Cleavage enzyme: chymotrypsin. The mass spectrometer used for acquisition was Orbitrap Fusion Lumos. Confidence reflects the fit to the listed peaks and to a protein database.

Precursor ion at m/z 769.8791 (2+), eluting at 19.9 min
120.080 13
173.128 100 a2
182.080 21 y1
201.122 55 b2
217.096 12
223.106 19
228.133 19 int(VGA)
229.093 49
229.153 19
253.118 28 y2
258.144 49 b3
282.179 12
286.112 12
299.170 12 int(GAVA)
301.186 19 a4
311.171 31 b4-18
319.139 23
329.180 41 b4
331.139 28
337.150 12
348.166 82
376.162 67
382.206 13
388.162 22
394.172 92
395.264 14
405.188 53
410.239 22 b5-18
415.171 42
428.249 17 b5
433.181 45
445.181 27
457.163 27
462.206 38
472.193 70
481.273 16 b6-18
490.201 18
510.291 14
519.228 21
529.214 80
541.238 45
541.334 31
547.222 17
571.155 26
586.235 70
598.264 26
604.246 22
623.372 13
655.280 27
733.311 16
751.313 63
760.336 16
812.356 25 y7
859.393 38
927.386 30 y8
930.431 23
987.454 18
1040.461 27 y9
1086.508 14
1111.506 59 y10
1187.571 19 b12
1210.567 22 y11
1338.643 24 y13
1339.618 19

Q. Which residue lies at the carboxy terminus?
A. Tyrosine, i.e. Y.

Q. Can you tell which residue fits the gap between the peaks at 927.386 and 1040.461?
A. They sit 113.075 apart, and that matches leucine or isoleucine (L/I) (residue mass 113.084).

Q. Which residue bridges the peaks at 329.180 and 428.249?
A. Taking the difference yields 99.069, in agreement with valine (V), residue mass 99.068.

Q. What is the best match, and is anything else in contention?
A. TVGAVALDC(+58.01)KGNVAY
Probability: 0.99
Also possible: none

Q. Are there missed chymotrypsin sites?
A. Yes: after L7 (1 in all).